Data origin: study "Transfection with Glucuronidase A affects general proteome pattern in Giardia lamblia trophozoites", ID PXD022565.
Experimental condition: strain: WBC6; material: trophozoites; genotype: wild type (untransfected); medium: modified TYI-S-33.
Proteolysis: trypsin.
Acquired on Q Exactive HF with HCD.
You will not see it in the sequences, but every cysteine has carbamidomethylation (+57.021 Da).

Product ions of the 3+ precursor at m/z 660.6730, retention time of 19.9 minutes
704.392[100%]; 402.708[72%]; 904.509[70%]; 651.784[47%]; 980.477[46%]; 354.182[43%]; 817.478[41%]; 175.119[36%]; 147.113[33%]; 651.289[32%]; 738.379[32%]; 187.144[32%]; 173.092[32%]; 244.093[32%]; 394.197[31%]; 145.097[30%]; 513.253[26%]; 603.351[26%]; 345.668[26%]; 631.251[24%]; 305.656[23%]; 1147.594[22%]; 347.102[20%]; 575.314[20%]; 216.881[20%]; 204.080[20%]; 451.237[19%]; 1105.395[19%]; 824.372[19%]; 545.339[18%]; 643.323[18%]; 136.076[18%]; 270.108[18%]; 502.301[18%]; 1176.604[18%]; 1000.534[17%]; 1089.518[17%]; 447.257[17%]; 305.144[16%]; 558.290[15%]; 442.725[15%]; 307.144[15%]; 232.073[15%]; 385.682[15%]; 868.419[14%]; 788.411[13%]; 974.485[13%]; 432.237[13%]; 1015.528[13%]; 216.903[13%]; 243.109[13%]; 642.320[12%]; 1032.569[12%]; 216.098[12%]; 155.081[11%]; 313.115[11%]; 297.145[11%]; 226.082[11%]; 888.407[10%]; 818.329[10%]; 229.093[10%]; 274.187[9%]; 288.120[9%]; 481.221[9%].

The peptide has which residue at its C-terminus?
Lysine (K).

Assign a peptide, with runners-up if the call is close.
NNQRPPPPVNQYQSNVK
Assignment confidence: very strong

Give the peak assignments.
imm Y 136.076
y1 147.113
b2 229.093
b5-17^2 297.145
b5^2 305.656
b6-17^2 345.668
b6^2 354.182
b7-17^2 394.197
b7^2 402.708
b8-17^2 442.725
y4 447.257
b8^2 451.237
b4 513.253
y5-17 558.290
y5 575.314
y6 738.379
y8 980.477
b9 1000.534
y10 1176.604
Looks chimeric with: CADWERPVCK (2+, m/z 660.79): b2 232.073, y2 307.144, b3 347.102, y6 788.411, b6 818.329, y7 974.485, y8 1089.518